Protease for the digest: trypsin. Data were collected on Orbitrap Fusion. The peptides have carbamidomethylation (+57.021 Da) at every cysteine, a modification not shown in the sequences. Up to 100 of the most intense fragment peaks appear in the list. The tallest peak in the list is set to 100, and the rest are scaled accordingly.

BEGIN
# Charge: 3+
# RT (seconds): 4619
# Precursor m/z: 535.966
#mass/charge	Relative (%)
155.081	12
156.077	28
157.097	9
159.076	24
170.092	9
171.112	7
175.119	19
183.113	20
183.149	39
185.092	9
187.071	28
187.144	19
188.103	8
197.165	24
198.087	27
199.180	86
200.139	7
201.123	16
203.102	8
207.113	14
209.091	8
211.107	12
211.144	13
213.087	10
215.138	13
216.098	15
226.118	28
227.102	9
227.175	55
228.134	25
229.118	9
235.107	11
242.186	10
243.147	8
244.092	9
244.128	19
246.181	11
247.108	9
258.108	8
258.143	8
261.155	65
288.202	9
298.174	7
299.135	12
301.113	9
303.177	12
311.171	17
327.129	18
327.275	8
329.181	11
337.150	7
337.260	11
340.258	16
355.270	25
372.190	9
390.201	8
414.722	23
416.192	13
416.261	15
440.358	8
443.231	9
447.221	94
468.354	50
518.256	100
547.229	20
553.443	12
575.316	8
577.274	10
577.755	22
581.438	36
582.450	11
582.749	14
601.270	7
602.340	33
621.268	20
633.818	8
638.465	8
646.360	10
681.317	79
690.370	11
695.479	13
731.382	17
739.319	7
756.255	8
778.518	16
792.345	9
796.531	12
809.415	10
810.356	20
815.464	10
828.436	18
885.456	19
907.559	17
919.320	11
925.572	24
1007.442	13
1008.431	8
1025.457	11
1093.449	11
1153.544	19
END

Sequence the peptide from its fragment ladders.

Neutral precursor mass: 1604.876 Da, from m/z 535.966 at charge 3+.

y ions, from the C-terminus, starting at water plus a proton (19.018):
y2 261.155: +242.137 = a mass that would fit E + L/I, or K + N
y3 390.201: +129.046 = E
y4 447.221: +57.020 = G
y5 518.256: +71.035 = A
y6 681.317: +163.061 = Y
y7 810.356: +129.039 = E
y 1025.457: +215.101 = a mass that would fit N + T, or Q + S
MH+ minus the last y ion: 580.43 = a gap (residues unknown)

With a proton (1.007) as the starting point, the b ladder from the N-terminus reads:
b2 242.186: +241.179 = a mass that would fit K + L/I
b3 355.270: +113.084 = L/I
b4 468.354: +113.084 = L/I
b5 581.438: +113.084 = L/I
b6 638.465: +57.027 = G
b7 695.479: +57.014 = G
b8 796.531: +101.052 = T
b9 925.572: +129.041 = E

Partial sequence: [241.179 Da]LLLGGTEYAGE[242.137 Da]. Leu and Ile weigh the same, so both are written L.

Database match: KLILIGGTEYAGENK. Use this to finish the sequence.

241.179 = KL (calculated 241.179)
242.137 = NK (calculated 242.138)
Total: 1604.877 Da calculated, 1604.876 Da from the precursor.

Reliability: very strong, 99%
Assignments: int GGT-H2O 198.087 | int GGT 216.098 | int IGG 228.134 | b2 242.186 | y2-H2O 243.147 | y2-NH3 244.128 | int AGE 258.108 | y2 261.155 | int GEN 301.113 | a3 327.275 | int IGGT 329.181 | b3-H2O 337.260 | int LIL 340.258 | b3 355.270 | y3-H2O 372.190 | y3 390.201 | a4 440.358 | y4 447.221 | b4 468.354 | y5 518.256 | a5 553.443 | b5 581.438 | b6 638.465 | y6 681.317 | b7 695.479 | b8-H2O 778.518 | y7-H2O 792.345 | b8 796.531 | y7 810.356 | b9-H2O 907.559 | b9 925.572 | y10-H2O 1007.442 | y10-NH3 1008.431 | y10 1025.457